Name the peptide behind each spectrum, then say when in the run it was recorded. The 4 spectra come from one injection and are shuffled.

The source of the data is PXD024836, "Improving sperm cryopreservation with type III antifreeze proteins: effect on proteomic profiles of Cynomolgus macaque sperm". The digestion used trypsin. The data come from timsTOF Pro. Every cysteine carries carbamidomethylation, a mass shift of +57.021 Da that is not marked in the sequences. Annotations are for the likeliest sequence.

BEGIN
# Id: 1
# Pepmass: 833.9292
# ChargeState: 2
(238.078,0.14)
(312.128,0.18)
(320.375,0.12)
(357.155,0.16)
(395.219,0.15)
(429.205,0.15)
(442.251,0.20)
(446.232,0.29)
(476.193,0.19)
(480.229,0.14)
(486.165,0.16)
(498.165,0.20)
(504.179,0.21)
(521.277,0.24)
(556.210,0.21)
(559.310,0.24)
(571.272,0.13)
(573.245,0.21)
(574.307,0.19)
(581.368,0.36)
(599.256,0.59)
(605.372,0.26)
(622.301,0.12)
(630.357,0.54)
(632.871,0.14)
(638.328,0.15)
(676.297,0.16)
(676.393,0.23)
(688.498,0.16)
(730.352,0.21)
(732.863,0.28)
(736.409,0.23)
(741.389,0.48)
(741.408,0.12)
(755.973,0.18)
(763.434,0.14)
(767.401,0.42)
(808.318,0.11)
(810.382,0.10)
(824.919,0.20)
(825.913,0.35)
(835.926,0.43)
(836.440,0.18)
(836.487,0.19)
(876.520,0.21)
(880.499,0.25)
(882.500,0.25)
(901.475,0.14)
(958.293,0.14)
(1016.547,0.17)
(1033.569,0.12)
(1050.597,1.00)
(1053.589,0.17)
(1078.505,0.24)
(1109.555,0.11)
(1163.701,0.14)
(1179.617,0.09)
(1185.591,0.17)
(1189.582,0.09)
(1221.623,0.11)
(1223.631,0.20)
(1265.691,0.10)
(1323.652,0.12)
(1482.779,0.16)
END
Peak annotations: 446.232 = y4; 559.310 = y5; 630.357 = y6; 767.401 = y7; 880.499 = y8; 1050.597 = y10; 1163.701 = y11; 632.871 = y12 2+; 741.389 = y14 2+; 504.179 = b5; 1221.623 = b12; 429.205 = y4-NH3; 1033.569 = y10-NH3; 486.165 = b5-H2O; 599.256 = b6-H2O; 638.328 = b13-NH3 2+; 824.919 = precursor-H2O 2+
Peptide: NACGTIGLIHAIANNK
Estimated probability: 99%
Elution time: 45.0 minutes

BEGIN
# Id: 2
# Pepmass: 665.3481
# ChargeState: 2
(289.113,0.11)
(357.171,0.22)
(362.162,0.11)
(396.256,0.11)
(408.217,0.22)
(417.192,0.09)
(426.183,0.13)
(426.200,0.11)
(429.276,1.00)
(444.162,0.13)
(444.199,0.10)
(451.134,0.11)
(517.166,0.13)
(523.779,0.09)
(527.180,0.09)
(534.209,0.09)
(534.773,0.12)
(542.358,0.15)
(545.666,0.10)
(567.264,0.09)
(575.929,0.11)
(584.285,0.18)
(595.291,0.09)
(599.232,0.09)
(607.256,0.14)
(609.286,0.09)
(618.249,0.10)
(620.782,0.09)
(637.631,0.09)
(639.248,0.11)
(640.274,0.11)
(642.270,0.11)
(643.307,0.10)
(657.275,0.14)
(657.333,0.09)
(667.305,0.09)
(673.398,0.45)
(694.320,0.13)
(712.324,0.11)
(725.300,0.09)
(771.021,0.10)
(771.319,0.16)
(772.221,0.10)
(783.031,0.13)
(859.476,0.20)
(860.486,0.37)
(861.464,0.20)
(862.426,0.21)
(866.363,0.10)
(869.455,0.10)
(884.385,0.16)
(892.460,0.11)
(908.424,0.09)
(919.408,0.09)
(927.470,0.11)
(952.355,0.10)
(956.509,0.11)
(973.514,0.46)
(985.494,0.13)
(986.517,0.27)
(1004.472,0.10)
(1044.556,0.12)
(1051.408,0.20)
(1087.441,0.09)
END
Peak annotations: 429.276 = y4; 542.358 = y5; 673.398 = y6; 859.476 = y7; 973.514 = y8; 1044.556 = y9; 357.171 = b4; 884.385 = b8-NH3; 396.256 = int(IPGK)
Peptide: GDLANWMIPGKK
Estimated probability: 99%
Elution time: 41.7 minutes

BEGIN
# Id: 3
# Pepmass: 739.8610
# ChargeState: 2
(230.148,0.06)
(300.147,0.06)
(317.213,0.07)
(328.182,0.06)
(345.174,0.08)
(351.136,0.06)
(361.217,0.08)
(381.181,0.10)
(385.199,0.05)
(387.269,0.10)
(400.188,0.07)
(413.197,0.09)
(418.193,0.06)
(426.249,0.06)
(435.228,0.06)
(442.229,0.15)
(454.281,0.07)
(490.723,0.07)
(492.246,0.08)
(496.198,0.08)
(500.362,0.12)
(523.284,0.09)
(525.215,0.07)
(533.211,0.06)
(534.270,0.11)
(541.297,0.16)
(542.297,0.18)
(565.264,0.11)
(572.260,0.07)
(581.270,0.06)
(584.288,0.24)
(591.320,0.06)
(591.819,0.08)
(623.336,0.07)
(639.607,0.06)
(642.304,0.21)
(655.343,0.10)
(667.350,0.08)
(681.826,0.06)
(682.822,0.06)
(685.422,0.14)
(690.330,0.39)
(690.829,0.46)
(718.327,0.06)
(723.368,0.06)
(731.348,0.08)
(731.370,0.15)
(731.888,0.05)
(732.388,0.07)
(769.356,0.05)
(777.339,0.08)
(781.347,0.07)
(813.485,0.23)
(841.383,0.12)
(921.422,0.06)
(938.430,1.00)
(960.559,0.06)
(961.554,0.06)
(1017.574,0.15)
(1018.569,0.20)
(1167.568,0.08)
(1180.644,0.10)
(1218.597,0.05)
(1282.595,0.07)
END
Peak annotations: 361.217 = y3; 841.383 = y7; 938.430 = y8; 1167.568 = y10; 584.288 = y10 2+; 1282.595 = y11; 690.330 = y12 2+; 413.197 = b4; 541.297 = b5; 921.422 = y8-NH3; 681.826 = y12-NH3 2+; 523.284 = b5-H2O; 731.348 = precursor-NH3 2+; 345.174 = int(DTK); 690.829 = y12 2+ 13C
Peptide: VPDTKPSMFDVSR
Estimated probability: 99%
Elution time: 56.8 minutes

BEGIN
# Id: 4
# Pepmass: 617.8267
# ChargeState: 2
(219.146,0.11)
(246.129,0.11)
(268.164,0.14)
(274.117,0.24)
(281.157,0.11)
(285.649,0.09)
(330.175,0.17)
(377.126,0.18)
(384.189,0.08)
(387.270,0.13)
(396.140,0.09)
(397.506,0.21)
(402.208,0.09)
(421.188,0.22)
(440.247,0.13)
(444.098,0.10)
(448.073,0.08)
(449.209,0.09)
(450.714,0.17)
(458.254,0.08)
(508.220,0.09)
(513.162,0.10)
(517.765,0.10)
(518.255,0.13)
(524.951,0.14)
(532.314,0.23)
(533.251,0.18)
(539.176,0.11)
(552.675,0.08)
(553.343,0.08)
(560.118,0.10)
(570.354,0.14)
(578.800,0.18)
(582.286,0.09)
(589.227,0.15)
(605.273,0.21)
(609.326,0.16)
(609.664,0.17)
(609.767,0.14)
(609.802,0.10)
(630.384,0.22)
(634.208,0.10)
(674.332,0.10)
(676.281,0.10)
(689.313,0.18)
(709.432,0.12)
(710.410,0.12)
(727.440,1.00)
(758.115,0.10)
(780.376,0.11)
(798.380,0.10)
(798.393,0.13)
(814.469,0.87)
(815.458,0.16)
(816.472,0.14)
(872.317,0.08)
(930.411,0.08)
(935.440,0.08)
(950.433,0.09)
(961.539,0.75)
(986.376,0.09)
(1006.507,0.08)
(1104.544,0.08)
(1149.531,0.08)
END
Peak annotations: 387.270 = y3; 630.384 = y6; 727.440 = y7; 814.469 = y8; 961.539 = y9; 274.117 = b2; 421.188 = b3; 508.220 = b4; 605.273 = b5; 709.432 = y7-H2O; 710.410 = y7-NH3; 1104.544 = y10-NH3; 246.129 = a2; 609.326 = precursor-NH3 2+; 440.247 = int(PVGSV)
Peptide: LCFSPVGSVLR
Estimated probability: 99%
Elution time: 63.0 minutes